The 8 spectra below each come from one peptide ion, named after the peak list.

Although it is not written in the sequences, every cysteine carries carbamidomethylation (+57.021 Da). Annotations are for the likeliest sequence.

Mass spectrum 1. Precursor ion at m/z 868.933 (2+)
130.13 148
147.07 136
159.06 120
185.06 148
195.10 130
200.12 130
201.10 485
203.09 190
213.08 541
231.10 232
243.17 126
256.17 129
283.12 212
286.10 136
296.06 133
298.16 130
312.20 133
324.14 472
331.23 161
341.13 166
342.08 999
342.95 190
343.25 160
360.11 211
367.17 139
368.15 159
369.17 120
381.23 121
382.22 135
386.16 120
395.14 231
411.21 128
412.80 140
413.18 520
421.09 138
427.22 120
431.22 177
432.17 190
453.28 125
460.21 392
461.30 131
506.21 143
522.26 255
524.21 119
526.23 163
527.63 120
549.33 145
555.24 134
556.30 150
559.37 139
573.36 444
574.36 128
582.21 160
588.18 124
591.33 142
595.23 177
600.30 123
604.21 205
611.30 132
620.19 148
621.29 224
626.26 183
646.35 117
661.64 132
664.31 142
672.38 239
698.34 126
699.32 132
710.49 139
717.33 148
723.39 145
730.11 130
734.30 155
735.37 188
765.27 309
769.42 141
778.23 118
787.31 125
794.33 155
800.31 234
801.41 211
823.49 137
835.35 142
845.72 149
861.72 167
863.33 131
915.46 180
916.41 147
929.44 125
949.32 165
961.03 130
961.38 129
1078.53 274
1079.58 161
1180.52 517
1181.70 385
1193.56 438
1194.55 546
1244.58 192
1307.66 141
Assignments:
147.07,y1 +K
331.23,y3 +LA
460.21,y4 +E
573.36,y5 +L
672.38,y6 +V
800.31,y7 +Q
915.46,y8 +D
1078.53,y9 +Y
1193.56,y10 +D
231.10,b2 +ET
360.11,b3 +E
431.22,b4 +A
200.12,y2-H2O
201.10,y2-NH3
556.30,y5-NH3
213.08,b2-H2O
342.08,b3-H2O
413.18,b4-H2O
526.23,b5-H2O
203.09,a2
461.30,y4 iso1
574.36,y5 iso1
1079.58,y9 iso1
Match: ETEAIDYDQVLELAK
Match probability: 0.99
Next best: -
Chemical formula: C76H121N17O29
Matched intensity: 34%

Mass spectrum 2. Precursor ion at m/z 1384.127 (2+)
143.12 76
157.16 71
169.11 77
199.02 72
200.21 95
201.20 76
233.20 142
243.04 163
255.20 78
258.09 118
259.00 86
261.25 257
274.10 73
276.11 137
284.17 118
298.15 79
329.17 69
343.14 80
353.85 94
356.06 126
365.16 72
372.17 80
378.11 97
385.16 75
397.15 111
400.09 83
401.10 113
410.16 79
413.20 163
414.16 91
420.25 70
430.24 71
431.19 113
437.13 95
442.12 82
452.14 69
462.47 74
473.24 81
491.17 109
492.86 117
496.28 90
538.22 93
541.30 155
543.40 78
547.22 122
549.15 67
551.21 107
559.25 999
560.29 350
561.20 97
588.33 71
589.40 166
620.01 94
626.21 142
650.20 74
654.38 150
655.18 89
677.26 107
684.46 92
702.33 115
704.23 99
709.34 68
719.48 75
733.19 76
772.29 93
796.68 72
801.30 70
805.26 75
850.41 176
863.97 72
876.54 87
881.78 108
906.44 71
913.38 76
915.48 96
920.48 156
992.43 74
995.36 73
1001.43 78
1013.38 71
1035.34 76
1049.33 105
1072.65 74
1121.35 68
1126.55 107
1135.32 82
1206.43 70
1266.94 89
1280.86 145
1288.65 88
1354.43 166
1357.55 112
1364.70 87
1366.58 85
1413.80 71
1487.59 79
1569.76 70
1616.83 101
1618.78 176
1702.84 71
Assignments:
276.11,y2 +EK
559.25,y4 +PW
1049.33,y8
261.25,b2 +LF
1288.65,b11
258.09,y2-H2O
541.30,y4-H2O
654.38,y5-H2O
243.04,b2-H2O
233.20,a2
560.29,y4 iso1
Match: LFGSQNTTEYM[+15.9949]ELTSFDDIPWEK
Match probability: 0.90
Next best: -
Chemical formula: C124H179N27O43S
Matched intensity: 24%

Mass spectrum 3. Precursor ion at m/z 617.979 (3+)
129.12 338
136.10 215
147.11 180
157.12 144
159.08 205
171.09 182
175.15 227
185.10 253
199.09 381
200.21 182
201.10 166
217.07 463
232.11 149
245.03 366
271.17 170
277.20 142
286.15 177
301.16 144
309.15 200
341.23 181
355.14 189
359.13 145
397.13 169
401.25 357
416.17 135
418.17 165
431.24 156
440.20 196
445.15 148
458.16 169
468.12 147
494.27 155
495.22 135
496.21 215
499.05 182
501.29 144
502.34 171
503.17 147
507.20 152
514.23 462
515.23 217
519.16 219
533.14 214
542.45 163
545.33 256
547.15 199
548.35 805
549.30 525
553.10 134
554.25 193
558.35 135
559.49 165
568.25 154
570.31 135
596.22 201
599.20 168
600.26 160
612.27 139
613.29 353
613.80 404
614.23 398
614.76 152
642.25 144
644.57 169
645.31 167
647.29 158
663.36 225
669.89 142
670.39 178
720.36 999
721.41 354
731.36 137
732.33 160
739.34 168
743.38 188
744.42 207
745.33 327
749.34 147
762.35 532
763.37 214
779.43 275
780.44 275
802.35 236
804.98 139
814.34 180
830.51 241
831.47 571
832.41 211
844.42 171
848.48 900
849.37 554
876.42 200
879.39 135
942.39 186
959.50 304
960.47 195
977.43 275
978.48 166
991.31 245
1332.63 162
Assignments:
175.15,y1 +R
401.25,y3 +LI
548.35,y4 +F
663.36,y5 +D
720.36,y6 +G
848.48,y7 +Q
977.43,y8 +E
1332.63,y11 +QNL
731.36,y12++ +K
245.03,b2 +DE
762.35,b6
157.12,y1-H2O
271.17,y2-NH3
645.31,y5-H2O
217.07,a2
612.27,p-H2O+++
721.41,y6 iso1
763.37,b6 iso1
849.37,y7 iso1
978.48,y8 iso1
Match: DEFKQNLEQGDFLIR
Match probability: 0.99
Next best: -
Chemical formula: C82H126N22O27
Matched intensity: 31%

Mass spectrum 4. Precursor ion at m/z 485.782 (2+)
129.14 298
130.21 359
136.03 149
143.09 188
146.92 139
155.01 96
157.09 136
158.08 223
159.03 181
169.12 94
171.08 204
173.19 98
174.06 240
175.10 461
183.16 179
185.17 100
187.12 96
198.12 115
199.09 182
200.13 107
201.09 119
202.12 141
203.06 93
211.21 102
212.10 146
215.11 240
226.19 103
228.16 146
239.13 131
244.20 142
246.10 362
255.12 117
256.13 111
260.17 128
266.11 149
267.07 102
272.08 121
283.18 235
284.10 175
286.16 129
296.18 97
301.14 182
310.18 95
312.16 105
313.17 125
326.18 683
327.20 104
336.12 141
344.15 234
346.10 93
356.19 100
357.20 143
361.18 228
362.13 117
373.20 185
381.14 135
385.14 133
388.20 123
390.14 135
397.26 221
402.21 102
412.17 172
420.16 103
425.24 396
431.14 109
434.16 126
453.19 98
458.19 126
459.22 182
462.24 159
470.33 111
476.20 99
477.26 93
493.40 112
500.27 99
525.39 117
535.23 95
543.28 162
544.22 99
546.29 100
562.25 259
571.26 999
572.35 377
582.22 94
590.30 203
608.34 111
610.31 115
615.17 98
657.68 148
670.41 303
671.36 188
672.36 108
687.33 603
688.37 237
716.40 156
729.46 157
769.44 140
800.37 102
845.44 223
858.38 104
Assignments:
146.92,y1 +K
246.10,y2 +V
361.18,y3 +D
571.26,y5 +PI
670.41,y6 +V
769.44,y7 +V
202.12,b2 +NS
301.14,b3 +V
610.31,b6 +VPI
283.18,b3-H2O
174.06,a2
572.35,y5 iso1
Match: NSVVPIDVK
Match probability: 0.99
Next best: -
Chemical formula: C43H75N11O14
Matched intensity: 20%

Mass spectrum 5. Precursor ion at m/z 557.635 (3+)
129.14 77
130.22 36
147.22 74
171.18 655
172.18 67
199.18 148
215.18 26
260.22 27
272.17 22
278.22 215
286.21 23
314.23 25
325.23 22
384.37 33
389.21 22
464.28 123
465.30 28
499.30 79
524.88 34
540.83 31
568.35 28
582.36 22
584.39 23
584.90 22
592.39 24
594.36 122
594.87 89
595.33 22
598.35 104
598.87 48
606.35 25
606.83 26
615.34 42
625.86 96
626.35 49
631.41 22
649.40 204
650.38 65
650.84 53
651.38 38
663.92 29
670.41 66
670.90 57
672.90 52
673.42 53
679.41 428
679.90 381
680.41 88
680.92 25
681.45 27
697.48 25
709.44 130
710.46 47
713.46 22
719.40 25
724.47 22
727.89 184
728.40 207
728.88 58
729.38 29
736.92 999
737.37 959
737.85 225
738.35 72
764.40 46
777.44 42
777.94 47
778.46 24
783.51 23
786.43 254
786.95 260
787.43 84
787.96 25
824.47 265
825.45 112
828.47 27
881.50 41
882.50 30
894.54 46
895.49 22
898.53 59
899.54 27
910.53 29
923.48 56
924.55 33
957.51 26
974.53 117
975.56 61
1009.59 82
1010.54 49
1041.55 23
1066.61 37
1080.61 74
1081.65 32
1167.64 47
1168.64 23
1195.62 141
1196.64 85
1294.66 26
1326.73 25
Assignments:
147.22,y1 +K
278.22,y2 +M
464.28,y4 +GE
592.39,y5 +K
649.40,y6 +G
764.40,y7 +D
974.53,y9 +PI
594.36,y11++ +GR
679.41,y13++ +GL
736.92,y14++ +D
786.43,y15++ +V
199.18,b2 +VV
314.23,b3 +D
129.14,y1-H2O
260.22,y2-H2O
631.41,y6-H2O
727.89,y14-H2O++
171.18,a2
286.21,a3
465.30,y4 iso1
650.38,y6 iso1
975.56,y9 iso1
Match: VVDGLGRPIDGKGEMK
Match probability: 0.99
Next best: -
Chemical formula: C71H123N21O23S
Matched intensity: 41%

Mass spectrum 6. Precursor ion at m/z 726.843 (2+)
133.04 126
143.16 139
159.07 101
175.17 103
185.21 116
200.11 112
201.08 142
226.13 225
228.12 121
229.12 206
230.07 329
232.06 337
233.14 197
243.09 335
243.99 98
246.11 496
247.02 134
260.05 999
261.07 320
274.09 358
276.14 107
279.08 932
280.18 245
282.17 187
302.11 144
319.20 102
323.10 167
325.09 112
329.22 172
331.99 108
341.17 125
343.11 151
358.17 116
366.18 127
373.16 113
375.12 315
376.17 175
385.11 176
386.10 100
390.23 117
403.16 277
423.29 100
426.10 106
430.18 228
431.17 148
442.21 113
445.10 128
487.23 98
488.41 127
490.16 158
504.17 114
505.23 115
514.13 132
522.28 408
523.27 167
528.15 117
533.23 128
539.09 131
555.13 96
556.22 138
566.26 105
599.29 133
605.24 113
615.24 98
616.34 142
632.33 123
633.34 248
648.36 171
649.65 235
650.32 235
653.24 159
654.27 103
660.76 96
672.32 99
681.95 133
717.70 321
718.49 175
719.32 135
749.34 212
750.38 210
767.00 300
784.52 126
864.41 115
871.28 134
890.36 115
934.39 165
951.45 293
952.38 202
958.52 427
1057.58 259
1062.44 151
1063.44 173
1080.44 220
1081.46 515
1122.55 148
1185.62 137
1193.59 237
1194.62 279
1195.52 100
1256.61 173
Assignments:
375.12,y3 +NNK
522.28,y4 +F
650.32,y5 +Q
749.34,y6 +V
864.41,y7 +D
951.45,y8 +S
1080.44,y9 +E
1193.59,y10 +L
260.05,b2 +VC
373.16,b3 +L
243.09,y2-H2O
358.17,y3-NH3
505.23,y4-NH3
632.33,y5-H2O
633.34,y5-NH3
934.39,y8-NH3
1062.44,y9-H2O
1063.44,y9-NH3
232.06,a2
717.70,p-H2O++
523.27,y4 iso1
952.38,y8 iso1
Match: VCLESDVQFNNK
Match probability: 0.99
Next best: -
Chemical formula: C61H97N17O22S
Matched intensity: 29%

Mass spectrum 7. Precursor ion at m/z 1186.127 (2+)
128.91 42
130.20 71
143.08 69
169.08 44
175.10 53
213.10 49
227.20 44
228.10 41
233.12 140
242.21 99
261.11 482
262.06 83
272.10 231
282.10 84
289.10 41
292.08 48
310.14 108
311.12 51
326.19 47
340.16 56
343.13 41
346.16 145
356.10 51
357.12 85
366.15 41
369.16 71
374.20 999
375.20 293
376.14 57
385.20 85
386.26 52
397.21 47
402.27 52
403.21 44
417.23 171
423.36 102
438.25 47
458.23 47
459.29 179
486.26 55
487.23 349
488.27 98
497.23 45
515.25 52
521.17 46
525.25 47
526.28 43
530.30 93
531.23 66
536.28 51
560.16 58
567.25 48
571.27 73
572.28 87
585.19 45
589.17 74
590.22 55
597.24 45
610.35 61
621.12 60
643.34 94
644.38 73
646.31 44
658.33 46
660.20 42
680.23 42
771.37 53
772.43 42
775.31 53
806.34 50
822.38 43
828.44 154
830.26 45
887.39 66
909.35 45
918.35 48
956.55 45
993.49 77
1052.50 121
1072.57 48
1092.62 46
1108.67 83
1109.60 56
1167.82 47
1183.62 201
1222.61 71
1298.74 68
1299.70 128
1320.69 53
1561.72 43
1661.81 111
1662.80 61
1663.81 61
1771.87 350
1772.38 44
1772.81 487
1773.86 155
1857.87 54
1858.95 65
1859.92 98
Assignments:
175.10,y1 +R
289.10,y2 +N
417.23,y3 +Q
530.30,y4 +L
643.34,y5 +L
771.37,y6 +Q
828.44,y7 +G
956.55,y8 +Q
1183.62,y10 +LN
1298.74,y11 +D
1771.87,y15
261.11,b2 +M[+15.9949]L
374.20,b3 +I
487.23,b4 +I
272.10,y2-NH3
1052.50,y9-H2O
356.10,b3-H2O
233.12,a2
346.16,a3
459.29,a4
572.28,a5
375.20,b3 iso1
488.27,b4 iso1
Match: M[+15.9949]LIIIPNFDDLNQGQLLQNR
Match probability: 0.99
Next best: -
Chemical formula: C104H171N29O32S
Matched intensity: 47%

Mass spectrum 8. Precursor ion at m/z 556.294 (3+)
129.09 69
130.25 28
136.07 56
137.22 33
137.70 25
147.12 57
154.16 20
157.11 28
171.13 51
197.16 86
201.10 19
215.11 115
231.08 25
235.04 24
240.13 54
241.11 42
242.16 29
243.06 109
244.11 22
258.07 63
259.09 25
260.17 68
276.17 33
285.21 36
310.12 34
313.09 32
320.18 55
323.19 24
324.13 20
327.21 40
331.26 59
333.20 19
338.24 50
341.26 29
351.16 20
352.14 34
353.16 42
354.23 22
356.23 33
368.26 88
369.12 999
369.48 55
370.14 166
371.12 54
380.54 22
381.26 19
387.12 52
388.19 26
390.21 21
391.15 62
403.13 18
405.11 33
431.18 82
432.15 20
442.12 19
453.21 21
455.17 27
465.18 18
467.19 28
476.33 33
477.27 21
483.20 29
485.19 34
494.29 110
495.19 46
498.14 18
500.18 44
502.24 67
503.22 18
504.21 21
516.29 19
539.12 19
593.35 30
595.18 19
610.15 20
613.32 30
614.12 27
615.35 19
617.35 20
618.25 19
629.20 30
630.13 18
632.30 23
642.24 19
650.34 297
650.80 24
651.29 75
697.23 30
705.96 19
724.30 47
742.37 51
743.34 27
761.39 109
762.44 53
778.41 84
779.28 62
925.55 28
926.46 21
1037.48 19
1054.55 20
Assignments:
147.12,y1 +K
260.17,y2 +L
331.26,y3 +A
494.29,y4 +Y
593.35,y5 +V
650.34,y6 +G
778.41,y7 +Q
925.55,y8 +F
1054.55,y9 +E
356.23,b3 +EIL
485.19,b4 +E
613.32,b5 +Q
742.37,b6 +E
129.09,y1-H2O
632.30,y6-H2O
467.19,b4-H2O
724.30,b6-H2O
215.11,a2
136.07,immonium Y
495.19,y4 iso1
743.34,b6 iso1
926.46,y8 iso1
Match: EILEQEFQGVYALK
Match probability: 0.99
Next best: -
Chemical formula: C77H119N17O24
Matched intensity: 26%

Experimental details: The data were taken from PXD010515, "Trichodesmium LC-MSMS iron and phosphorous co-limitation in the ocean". Source species: Trichodesmium erythraeum IMS101. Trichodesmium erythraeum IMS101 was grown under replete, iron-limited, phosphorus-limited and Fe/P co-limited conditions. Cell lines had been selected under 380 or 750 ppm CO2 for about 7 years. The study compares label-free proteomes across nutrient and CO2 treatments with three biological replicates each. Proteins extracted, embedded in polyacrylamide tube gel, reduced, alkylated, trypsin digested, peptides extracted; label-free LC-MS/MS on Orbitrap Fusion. The sample: strain: IMS101. Proteins were subjected to digestion with trypsin. Spectrometer: Orbitrap Fusion. Fragments were measured at unit resolution, so match them within 0.5 m/z.